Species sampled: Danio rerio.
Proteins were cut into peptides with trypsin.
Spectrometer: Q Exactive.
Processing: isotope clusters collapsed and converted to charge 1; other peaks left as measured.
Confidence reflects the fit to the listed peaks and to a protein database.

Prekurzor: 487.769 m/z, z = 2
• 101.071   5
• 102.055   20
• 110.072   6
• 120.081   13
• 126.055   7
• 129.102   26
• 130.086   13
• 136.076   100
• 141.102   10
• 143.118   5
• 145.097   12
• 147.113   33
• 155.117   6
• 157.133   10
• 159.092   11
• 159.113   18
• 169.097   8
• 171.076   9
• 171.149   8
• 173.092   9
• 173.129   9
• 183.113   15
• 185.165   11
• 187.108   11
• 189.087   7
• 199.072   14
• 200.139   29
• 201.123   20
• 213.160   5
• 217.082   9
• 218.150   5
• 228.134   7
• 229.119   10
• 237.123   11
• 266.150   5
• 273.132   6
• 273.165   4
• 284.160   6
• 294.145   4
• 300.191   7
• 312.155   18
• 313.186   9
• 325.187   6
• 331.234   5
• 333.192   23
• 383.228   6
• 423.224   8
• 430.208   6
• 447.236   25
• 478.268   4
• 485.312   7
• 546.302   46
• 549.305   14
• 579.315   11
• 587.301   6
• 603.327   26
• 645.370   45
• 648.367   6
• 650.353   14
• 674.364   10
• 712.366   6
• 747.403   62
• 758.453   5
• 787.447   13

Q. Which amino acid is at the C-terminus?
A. Lysine [K].

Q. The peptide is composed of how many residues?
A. Number of residues: 8.

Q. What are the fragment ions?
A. [(147.113, "y1"), (333.192, "y2"), (447.236, "y3"), (546.302, "y4"), (645.370, "y5"), (758.453, "y6"), (217.082, "b2"), (129.102, "y1-H2O"), (130.086, "y1-NH3"), (430.208, "y3-NH3"), (199.072, "b2-H2O"), (312.155, "b3-H2O"), (102.055, "a1"), (189.087, "a2"), (300.191, "int(SIV)"), (313.186, "int(VVN)"), (159.092, "W immonium")]

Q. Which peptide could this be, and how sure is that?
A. ESIVVNWK (confidence 99%)